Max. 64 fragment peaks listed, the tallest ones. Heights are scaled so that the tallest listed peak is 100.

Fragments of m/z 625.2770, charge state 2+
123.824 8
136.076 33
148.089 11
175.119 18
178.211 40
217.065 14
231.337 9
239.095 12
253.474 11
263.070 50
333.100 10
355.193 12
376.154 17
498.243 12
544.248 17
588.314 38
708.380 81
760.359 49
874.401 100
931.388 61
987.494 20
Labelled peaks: 175.119 -> y(1) +R, 588.314 -> y(5), 760.359 -> y(7) +GD, 874.401 -> y(8) +N, 987.494 -> y(9) +L, 263.070 -> b(2) +M[+15.9949]D, 376.154 -> b(3) +L
Interpretation: M[+15.9949]DLNGDGQIDR, 99%
Elemental formula: C48H80N16O21S | Share of listed intensity explained: 47% | Bonds covered: 5 of 10 | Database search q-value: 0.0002 | Protein's organism: Trichoplusia ni

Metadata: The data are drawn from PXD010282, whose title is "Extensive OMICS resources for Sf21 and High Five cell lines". The study covers Spodoptera frugiperda and Trichoplusia ni. Experimental condition: strain: High Five; material: cells; extract: tryptic peptides, high pH reversed-phase prefractionated; method: MaxQuant Andromeda peak list, HCD FTMS. Proteins were proteolysed with trypsin. These are deconvoluted peaks, so an ion of higher charge, the precursor included, can appear at its 1+ m/z.